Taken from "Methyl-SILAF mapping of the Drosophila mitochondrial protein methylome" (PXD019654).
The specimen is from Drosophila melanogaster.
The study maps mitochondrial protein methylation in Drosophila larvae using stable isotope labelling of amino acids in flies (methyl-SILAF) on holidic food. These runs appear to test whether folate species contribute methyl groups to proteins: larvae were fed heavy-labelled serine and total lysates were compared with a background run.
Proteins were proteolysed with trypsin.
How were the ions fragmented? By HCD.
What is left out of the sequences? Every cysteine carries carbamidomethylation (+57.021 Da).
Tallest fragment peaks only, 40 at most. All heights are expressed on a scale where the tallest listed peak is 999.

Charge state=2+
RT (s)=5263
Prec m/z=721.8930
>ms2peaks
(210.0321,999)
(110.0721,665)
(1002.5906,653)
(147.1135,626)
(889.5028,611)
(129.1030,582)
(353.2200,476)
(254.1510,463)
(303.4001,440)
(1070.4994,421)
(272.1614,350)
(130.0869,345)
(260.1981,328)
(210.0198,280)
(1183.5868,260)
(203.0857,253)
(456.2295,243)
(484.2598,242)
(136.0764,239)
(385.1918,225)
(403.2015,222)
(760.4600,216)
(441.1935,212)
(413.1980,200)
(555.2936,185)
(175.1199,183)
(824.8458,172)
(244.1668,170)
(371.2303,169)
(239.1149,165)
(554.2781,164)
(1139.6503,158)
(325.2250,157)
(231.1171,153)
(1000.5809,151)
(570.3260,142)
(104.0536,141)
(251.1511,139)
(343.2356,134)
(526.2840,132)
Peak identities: y1 +K = 147.1135, y2 +L = 260.1981, y7 = 760.4600, y8 +E = 889.5028, y9 +L = 1002.5906, y10 +H = 1139.6503, y10(2+) = 570.3260, b2 +MA = 203.0857, b4 +TH = 441.1935, b5 +L = 554.2781, b10 = 1070.4994, b11 +L = 1183.5868, y1-H2O = 129.1030, y1-NH3 = 130.0869, a4 = 413.1980, a5 = 526.2840, int(TH) = 239.1149, int(HL) = 251.1511, imm M = 104.0536, imm H = 110.0721
Possible peptides:
1. MATHLETTANLLK (99%)
Elemental formula: C62H107N17O20S; Calculated monoisotopic mass: 1441.7599 Da; Precursor error: +8.0 ppm; Matched intensity: 53%; Cleavages seen: 8 of 12; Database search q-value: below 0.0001; Taxon: Drosophila melanogaster; Neutral mass: 1441.771 Da; Stretches of unproven order: M1-A2, T7-N10